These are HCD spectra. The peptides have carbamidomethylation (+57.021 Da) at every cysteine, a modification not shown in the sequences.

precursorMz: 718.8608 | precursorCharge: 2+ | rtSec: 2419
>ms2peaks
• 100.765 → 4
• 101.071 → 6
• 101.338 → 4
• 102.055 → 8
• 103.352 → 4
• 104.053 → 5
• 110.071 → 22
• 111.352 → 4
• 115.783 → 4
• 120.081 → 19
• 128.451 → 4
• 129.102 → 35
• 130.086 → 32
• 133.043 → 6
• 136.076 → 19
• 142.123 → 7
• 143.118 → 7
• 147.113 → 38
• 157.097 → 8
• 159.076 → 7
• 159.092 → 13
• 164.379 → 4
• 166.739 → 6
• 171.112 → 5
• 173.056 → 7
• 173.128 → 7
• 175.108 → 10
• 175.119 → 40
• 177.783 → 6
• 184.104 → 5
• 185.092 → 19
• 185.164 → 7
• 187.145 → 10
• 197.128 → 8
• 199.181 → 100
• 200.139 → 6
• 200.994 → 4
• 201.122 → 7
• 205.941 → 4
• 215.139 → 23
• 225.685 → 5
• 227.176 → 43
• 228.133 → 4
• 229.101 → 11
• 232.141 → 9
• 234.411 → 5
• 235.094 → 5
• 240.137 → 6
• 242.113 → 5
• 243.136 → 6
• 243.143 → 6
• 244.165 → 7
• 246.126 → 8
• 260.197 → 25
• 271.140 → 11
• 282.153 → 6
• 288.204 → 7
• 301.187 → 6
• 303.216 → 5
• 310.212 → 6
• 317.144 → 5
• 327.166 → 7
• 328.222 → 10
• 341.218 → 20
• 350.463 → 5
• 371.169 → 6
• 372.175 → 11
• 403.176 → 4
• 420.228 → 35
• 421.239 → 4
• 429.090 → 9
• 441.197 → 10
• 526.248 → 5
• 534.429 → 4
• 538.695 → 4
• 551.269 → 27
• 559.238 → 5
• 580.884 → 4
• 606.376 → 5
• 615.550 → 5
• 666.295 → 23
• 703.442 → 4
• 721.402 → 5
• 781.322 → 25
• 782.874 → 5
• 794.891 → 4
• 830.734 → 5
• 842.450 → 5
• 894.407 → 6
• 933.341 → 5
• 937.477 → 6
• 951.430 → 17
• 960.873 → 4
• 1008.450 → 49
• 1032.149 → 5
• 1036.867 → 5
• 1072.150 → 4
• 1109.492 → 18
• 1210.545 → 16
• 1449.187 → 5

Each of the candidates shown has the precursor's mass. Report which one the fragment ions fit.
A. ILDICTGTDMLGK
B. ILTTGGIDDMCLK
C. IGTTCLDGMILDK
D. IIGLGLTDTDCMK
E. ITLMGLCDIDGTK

Candidate B, ILTTGGIDDMCLK. How many b and y ions does each candidate match? 3 for A, 13 for B, 2 for C, 3 for D and 4 for E.

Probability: 0.99
Fragment matches: immonium M = 104.053, y1-H2O = 129.102, y1-NH3 = 130.086, immonium C(cam) = 133.043, int GI-CO = 143.118, y1 = 147.113, int TG = 159.076, int GI = 171.112, int LT-CO = 187.145, int LT-H2O = 197.128, a2 = 199.181, int LT = 215.139, b2 = 227.176, int GGI = 228.133, y2 = 260.197, b3-H2O = 310.212, int TTGG = 317.144, b3 = 328.222, y3 = 420.228, y4 = 551.269, y5 = 666.295, y6 = 781.322, y7 = 894.407, y8 = 951.430, y9 = 1008.450, y10 = 1109.492, y11 = 1210.545